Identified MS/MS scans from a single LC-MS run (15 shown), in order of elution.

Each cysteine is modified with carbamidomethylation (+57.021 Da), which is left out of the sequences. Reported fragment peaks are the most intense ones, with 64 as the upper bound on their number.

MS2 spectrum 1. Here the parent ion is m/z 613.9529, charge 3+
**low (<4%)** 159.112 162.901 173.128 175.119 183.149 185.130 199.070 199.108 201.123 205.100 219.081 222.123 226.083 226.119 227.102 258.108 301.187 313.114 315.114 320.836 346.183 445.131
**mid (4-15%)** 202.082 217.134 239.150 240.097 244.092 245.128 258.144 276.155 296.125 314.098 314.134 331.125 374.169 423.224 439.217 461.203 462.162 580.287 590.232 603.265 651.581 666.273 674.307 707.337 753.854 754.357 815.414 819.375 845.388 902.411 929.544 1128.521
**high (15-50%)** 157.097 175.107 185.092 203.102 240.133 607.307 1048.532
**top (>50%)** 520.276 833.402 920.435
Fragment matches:
| m/z | ion |
|---|---|
| 276.155 | y2 +EK |
| 423.224 | y3 +F |
| 520.276 | y4 +P |
| 607.307 | y5 +S |
| 833.402 | y7 +PE |
| 920.435 | y8 +S |
| 1048.532 | y9 +K |
| 753.854 | y13²⁺ |
| 819.375 | y14²⁺ +M |
| 203.102 | b2 +TT |
| 258.144 | y2-H2O |
| 580.287 | y10-NH3²⁺ |
| 185.092 | b2-H2O |
| 175.107 | a2 |
| 199.108 | int PE-CO |
| 202.082 | int SN |
| 217.134 | int PF-CO |
| 219.081 | int MS |
| 226.083 | int NE-H2O |
| 227.102 | int PE |
| 240.097 | int EQ-H2O |
| 244.092 | int NE |
| 245.128 | int PF |
| 258.108 | int EQ |
| 296.125 | int SPE-H2O |
| 313.114 | int SNE-H2O |
| 314.134 | int SPE |
| 331.125 | int SNE |
| 374.169 | int PFE |
| 461.203 | int ESPF |
| 462.162 | int MSNE |
Assignment: TTMSNEQKSPESPFEK
Confidence in the match: 0.99
Next best: none close
Precursor error: +0.7 ppm; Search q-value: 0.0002

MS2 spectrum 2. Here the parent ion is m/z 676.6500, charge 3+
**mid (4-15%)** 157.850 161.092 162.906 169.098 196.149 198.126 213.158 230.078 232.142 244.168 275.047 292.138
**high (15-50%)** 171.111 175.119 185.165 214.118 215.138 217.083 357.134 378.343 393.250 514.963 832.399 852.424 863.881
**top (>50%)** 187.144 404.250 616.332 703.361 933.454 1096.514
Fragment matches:
| m/z | ion |
|---|---|
| 404.250 | y4 |
| 616.332 | y6 +PD |
| 703.361 | y7 +S |
| 832.399 | y8 +E |
| 933.454 | y9 +T |
| 1096.514 | y10 +Y |
| 863.881 | y16²⁺ |
| 215.138 | b2 +IT |
| 187.144 | a2 |
| 217.083 | int ES |
| 230.078 | int ND |
Assignment: ITSSANDDKYTESPDGSLK
Confidence in the match: 0.90
Next best: none close
Precursor error: -2.4 ppm; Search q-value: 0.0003

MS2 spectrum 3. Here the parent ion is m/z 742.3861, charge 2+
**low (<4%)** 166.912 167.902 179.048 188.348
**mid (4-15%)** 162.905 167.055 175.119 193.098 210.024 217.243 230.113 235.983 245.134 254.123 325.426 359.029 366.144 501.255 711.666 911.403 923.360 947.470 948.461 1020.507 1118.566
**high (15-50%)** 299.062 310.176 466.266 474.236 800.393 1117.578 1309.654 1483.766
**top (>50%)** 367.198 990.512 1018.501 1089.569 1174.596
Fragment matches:
| m/z | ion |
|---|---|
| 310.176 | y2 +YK |
| 367.198 | y3 +G |
| 466.266 | y4 +V |
| 800.393 | b7 |
| 947.470 | b8 +F |
| 474.236 | b8²⁺ |
| 1018.501 | b9 +A |
| 1117.578 | b10 +V |
| 1174.596 | b11 +G |
| 254.123 | b2-NH3 |
| 990.512 | a9 |
| 1483.766 | precursor |
| 230.113 | int TQ |
Assignment: NRVTQSNFAVGYK
Confidence in the match: 0.90
Next best: none close
Precursor error: -0.2 ppm; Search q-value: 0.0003

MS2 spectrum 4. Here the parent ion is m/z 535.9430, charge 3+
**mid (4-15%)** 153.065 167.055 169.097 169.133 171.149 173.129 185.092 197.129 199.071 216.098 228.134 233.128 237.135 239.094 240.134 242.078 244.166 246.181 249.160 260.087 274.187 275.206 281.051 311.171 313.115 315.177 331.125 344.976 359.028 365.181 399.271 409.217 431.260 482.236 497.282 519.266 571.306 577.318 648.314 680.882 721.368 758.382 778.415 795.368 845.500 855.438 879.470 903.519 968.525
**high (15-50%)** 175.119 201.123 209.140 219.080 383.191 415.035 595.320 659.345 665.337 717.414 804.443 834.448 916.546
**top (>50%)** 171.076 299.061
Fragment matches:
| m/z | ion |
|---|---|
| 275.206 | y2 +KK |
| 717.414 | y6 |
| 845.500 | y7 +K |
| 916.546 | y8 +A |
| 315.177 | y5-NH3²⁺ |
| 219.080 | a2 |
Assignment: DMGDSALAKAELEKK
Confidence in the match: 0.90
Next best: none close
Precursor error: -0.5 ppm; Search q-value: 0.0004

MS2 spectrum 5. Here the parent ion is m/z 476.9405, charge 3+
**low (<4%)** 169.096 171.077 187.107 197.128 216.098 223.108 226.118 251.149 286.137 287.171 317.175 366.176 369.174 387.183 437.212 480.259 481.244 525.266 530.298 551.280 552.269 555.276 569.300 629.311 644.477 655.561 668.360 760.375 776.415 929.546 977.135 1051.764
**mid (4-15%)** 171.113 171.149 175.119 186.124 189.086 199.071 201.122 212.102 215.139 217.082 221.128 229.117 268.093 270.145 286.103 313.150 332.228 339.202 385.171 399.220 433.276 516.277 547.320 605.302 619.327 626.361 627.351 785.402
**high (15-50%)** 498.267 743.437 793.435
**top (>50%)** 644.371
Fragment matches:
| m/z | ion |
|---|---|
| 332.228 | y3 +GKK |
| 433.276 | y4 +T |
| 547.320 | y5 +N |
| 644.371 | y6 +P |
| 743.437 | y7 +V |
| 929.546 | y9 +SV |
| 171.113 | b2 +LG |
| 399.220 | b4 +LD |
| 530.298 | y5-NH3 |
| 626.361 | y6-H2O |
| 627.351 | y6-NH3 |
| 569.300 | b6-H2O |
| 668.360 | b7-H2O |
| 169.096 | int SV-H2O |
| 171.077 | int TS-H2O |
| 186.124 | int GK |
| 187.107 | int SV |
| 189.086 | int TS |
| 197.128 | int VP |
| 199.071 | int DT-H2O |
| 201.122 | int LD-CO |
| 212.102 | int PN |
| 216.098 | int NT |
| 217.082 | int DT |
| 229.117 | int LD |
| 286.137 | int GLD |
| 287.171 | int TGK |
| 313.150 | int PNT |
| 498.267 | int PNTGK |
Assignment: LGLDTSVVPNTGKK
Confidence in the match: 0.99
Next best: none close
Precursor error: +0.9 ppm; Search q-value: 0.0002

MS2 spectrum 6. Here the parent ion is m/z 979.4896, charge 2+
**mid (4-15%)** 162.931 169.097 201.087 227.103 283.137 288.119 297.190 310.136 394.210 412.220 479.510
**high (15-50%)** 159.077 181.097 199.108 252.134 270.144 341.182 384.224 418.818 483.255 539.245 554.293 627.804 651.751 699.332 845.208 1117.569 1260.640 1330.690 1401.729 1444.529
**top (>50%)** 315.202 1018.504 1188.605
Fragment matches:
| m/z | ion |
|---|---|
| 315.202 | y3 +PAK |
| 1018.504 | y10 |
| 1117.569 | y11 +V |
| 1188.605 | y12 +A |
| 1330.690 | y14 +AA |
| 1401.729 | y15 +A |
| 159.077 | b2 +SA |
| 288.119 | b3 +E |
| 699.332 | b8 |
| 297.190 | y3-H2O |
| 539.245 | b6-H2O |
| 169.097 | int PA |
| 181.097 | int PT-H2O |
| 199.108 | int PT |
| 201.087 | int AE |
| 227.103 | int EP |
| 252.134 | int PTA-H2O |
| 270.144 | int PTA |
| 341.182 | int PTAA |
| 412.220 | int PTAAA |
| 483.255 | int PTAAAA |
Assignment: SAEPTAAAAAVTETTAAEPAK
Confidence in the match: 0.90
Next best: none close
Precursor error: +0.3 ppm; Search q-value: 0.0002

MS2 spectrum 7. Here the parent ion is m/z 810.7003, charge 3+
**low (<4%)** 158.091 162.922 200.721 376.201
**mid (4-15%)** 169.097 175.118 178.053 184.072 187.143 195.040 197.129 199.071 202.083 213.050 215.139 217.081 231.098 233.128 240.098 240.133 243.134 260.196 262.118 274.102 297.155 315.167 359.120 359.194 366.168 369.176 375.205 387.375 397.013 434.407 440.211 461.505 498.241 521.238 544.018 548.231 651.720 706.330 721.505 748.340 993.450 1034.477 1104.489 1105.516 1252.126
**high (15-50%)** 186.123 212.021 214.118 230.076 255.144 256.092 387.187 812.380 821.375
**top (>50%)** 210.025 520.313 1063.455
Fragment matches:
| m/z | ion |
|---|---|
| 498.241 | y4 |
| 706.330 | y6 +HA |
| 821.375 | y7 +D |
| 1034.477 | y9 +NV |
| 1105.516 | y10 +A |
| 748.340 | y13²⁺ +IYN |
| 230.076 | b2 +ND |
| 359.120 | b3 +E |
| 213.050 | b2-NH3 |
| 202.083 | a2 |
Assignment: NDESSSTLTIYNANVDHAGMYK
Confidence in the match: 0.90
Next best: none close
Precursor error: -0.6 ppm; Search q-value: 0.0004

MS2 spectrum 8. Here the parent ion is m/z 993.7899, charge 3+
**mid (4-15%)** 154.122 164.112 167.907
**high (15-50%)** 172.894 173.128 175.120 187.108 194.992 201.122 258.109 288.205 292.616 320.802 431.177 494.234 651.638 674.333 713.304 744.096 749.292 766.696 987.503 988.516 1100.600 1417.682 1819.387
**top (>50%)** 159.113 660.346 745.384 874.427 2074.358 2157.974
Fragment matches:
| m/z | ion |
|---|---|
| 175.120 | y1 +R |
| 288.205 | y2 +L |
| 674.333 | y5 +QEE |
| 745.384 | y6 +A |
| 874.427 | y7 +E |
| 987.503 | y8 +L |
| 1100.600 | y9 +L |
| 187.108 | b2 +SV |
| 159.113 | a2 |
Assignment: SVQEEMDSLEEEKESELLEAQEELR
Confidence in the match: 0.90
Next best: none close
Precursor error: -2.4 ppm; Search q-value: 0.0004

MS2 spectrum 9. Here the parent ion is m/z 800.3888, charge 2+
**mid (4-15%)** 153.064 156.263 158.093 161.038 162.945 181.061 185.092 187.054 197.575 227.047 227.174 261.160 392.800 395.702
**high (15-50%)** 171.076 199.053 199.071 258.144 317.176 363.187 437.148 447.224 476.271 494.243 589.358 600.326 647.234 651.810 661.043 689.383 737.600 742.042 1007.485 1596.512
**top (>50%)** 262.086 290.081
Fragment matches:
| m/z | ion |
|---|---|
| 363.187 | y3 +SEK |
| 476.271 | y4 +L |
| 589.358 | y5 +L |
| 290.081 | b2 +CE |
| 437.148 | b3 +F |
| 258.144 | y2-H2O |
| 262.086 | a2 |
| 447.224 | int DAFL |
Assignment: CEFQDAFLLLSEK
Confidence in the match: 0.90
Next best: none close
Precursor error: -1.2 ppm; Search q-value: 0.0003

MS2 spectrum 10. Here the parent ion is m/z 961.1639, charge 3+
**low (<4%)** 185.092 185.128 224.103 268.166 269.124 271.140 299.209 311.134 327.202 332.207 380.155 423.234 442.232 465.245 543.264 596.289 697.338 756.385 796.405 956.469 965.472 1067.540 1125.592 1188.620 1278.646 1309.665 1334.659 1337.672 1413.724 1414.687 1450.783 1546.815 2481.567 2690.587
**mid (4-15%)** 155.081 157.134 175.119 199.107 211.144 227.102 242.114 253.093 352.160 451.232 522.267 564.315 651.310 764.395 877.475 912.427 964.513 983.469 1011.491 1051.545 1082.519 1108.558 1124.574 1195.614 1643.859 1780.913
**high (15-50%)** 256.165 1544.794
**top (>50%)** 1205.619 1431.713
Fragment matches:
| m/z | ion |
|---|---|
| 175.119 | y1 +R |
| 451.232 | y3 +FE |
| 522.267 | y4 +A |
| 651.310 | y5 +E |
| 764.395 | y6 +L |
| 877.475 | y7 +L |
| 964.513 | y8 +S |
| 1051.545 | y9 +S |
| 1108.558 | y10 +G |
| 1205.619 | y11 +P |
| 1334.659 | y12 +E |
| 1431.713 | y13 +P |
| 1544.794 | y14 +I |
| 1643.859 | y15 +V |
| 1780.913 | y16 +H |
| 256.165 | b3 +AAL |
| 327.202 | b4 +A |
| 1337.672 | b14 |
| 1450.783 | b15 +I |
| 1413.724 | y13-H2O |
| 1414.687 | y13-NH3 |
| 423.234 | b6-H2O |
| 299.209 | a4 |
| 155.081 | int PG |
| 157.134 | int AL-CO |
| 185.128 | int AL |
| 199.107 | int PE-CO |
| 211.144 | int IP |
| 224.103 | int PGS-H2O |
| 227.102 | int PE |
| 242.114 | int PGS |
| 253.093 | int DH |
| 352.160 | int VDH |
| 442.232 | int PGSSL |
| 465.245 | int IVDH |
Assignment: AALAGGTTMIVDHVIPEPGSSLLEAFER
Confidence in the match: 0.99
Next best: none close
Precursor error: +0.3 ppm; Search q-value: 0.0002

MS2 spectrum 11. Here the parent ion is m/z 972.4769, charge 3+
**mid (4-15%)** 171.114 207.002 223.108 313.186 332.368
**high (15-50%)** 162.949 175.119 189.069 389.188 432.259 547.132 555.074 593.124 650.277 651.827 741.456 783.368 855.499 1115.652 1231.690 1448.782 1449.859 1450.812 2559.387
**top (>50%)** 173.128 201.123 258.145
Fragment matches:
| m/z | ion |
|---|---|
| 175.119 | y1 +R |
| 432.259 | y3 +KE |
| 741.456 | y6 +PVI |
| 855.499 | y7 +N |
| 1115.652 | y9 +IF |
| 1448.782 | y12 +FAD |
| 201.123 | b2 +TV |
| 258.145 | b3 +G |
| 389.188 | b4 +M |
| 173.128 | a2 |
| 171.114 | int VA |
| 189.069 | int GM |
Assignment: TVGMVAGDEESYEVFADIFNPVIKER
Confidence in the match: 0.90
Next best: none close
Precursor error: +1.0 ppm; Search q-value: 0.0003

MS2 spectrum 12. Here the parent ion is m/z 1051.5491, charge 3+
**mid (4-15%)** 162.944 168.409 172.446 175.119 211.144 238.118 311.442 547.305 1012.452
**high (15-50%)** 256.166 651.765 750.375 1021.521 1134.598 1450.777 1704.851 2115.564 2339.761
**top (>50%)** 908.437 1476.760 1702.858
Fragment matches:
| m/z | ion |
|---|---|
| 175.119 | y1 +R |
| 750.375 | y5 |
| 908.437 | y7 +SA |
| 1021.521 | y8 +I |
| 1134.598 | y9 +L |
| 1476.760 | y13 |
| 1702.858 | y15 +PE |
| 256.166 | b3 +AAL |
| 1450.777 | b15 |
Assignment: AALAGGTTMIIDHVVPEPGTSLISAFNQWR
Confidence in the match: 0.90
Next best: none close
Precursor error: +4.1 ppm; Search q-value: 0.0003

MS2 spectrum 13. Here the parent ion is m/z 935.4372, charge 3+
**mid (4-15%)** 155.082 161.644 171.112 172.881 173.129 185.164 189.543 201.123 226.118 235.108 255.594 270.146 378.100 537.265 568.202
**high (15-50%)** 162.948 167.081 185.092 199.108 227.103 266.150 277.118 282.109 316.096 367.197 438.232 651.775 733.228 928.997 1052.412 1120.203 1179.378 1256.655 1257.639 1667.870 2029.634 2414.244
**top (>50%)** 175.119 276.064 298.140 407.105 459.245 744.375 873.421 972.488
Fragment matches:
| m/z | ion |
|---|---|
| 175.119 | y1 +R |
| 459.245 | y3 +FH |
| 744.375 | y6 +GLD |
| 873.421 | y7 +E |
| 972.488 | y8 +V |
| 407.105 | b3 +MCD |
| 298.140 | int PEA |
Assignment: MCDPSVTAFEPEALGNLVEGLDFHR
Confidence in the match: 0.90
Next best: none close
Precursor error: -1.7 ppm; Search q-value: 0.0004

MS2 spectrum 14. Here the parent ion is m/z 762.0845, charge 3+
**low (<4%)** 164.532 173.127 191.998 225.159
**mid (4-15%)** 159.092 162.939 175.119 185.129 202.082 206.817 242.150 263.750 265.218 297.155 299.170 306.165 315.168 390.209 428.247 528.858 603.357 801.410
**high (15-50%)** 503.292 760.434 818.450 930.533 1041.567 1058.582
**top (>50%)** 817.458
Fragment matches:
| m/z | ion |
|---|---|
| 175.119 | y1 +R |
| 390.209 | y4 +GSA |
| 503.292 | y5 +I |
| 760.434 | y8 +GTV |
| 817.458 | y9 +G |
| 930.533 | y10 +L |
| 1058.582 | y11 +Q |
| 185.129 | b2 +LA |
| 299.170 | b3 +N |
| 1041.567 | y11-NH3 |
| 202.082 | int SN |
| 242.150 | int IQ |
| 297.155 | int QSV-H2O |
| 315.168 | int QSV |
| 428.247 | int SNII |
| 159.092 | W immonium |
Assignment: LANWQSVSNIIQLGGTVIGSAR
Confidence in the match: 0.90
Next best: none close
Precursor error: -0.8 ppm; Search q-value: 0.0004

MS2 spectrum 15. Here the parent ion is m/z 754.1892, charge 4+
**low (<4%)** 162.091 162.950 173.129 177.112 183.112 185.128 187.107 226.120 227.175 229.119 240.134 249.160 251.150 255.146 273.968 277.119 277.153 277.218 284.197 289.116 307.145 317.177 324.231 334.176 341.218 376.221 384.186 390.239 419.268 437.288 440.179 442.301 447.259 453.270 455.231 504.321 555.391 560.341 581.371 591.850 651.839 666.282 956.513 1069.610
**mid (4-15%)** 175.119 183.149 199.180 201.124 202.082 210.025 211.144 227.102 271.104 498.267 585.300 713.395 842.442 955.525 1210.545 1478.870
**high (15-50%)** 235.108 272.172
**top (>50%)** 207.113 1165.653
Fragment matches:
| m/z | ion |
|---|---|
| 175.119 | y1 +R |
| 272.172 | y2 +P |
| 498.267 | y4 +PE |
| 585.300 | y5 +S |
| 713.395 | y6 +K |
| 842.442 | y7 +E |
| 955.525 | y8 +L |
| 1165.653 | y10 +PL |
| 1478.870 | y13 +SLI |
| 235.108 | b2 +SF |
| 334.176 | b3 +V |
| 255.146 | y2-NH3 |
| 384.186 | y3-NH3 |
| 207.113 | a2 |
| 173.129 | int SL-CO |
| 183.112 | int SL-H2O |
| 183.149 | int IP-CO |
| 185.128 | int LA |
| 187.107 | int VS |
| 199.180 | int IL-CO |
| 201.124 | int SL |
| 202.082 | int SN |
| 211.144 | int IP |
| 227.102 | int PE |
| 227.175 | int IL |
| 249.160 | int YI-CO |
| 271.104 | int SNS-H2O |
| 277.153 | int YI |
| 284.197 | int LAV |
| 289.116 | int SNS |
| 324.231 | int LIP |
| 376.221 | int VYI |
| 390.239 | int YIL |
| 442.301 | int LIKS |
| 447.259 | int LAVY |
| 453.270 | int PLLE |
| 581.371 | int PLLEK |
Assignment: SFVSNSLAVYILIKSLIPLLEKSPEPR
Confidence in the match: 0.90
Next best: none close
Precursor error: +0.4 ppm; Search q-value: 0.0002

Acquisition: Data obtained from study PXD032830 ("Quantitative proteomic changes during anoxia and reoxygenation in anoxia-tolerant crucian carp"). Tissue lysis, acetone precipitation, reduction and alkylation, trypsin digestion, ZipTip C18 cleanup; nano-LC on a 50 cm PepMap C18 column with a Q Exactive, data-dependent top-10 HCD, label-free quantification. Sample details: organism: Carassius carassius. Digestion of the proteins employed trypsin. The peptides were measured on Q Exactive.